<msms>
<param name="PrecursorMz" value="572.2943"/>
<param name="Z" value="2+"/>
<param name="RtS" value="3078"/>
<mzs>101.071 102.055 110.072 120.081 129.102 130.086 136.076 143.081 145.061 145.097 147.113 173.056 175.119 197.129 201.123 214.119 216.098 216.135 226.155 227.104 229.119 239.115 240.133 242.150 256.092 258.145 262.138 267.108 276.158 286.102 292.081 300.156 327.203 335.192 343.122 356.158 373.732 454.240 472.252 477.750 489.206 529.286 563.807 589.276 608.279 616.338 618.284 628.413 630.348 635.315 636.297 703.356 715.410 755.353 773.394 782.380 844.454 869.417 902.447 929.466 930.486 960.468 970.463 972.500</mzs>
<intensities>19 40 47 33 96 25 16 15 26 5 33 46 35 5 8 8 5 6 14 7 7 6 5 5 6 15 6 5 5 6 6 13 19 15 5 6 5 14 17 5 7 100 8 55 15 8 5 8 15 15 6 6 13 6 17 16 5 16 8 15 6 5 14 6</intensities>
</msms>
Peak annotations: 129.102 [y1-H2O+]; 589.276 [y6+]; 102.055 [Imm-E]; 147.113 [y1+]; 130.086 [y1-NH3+]; 773.394 [y8+]; 869.417 [b9+]; 143.081 [b2+]; 258.145 [y3-NH3+]; 902.447 [y9+]; 242.150 [b3+]
Ranking:
1) AAVEALPGC[+57.0215]AGK (prob. 0.99)
Elemental formula: C48H82N14O16S; Monoisotopic mass: 1142.5754 Da; Intensity explained: 31%; Backbone bonds with an ion: 6 of 11; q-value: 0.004; Measured neutral mass: 1142.574 Da

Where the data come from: The sample was digested using trypsin. Acquisition instrument: Q Exactive.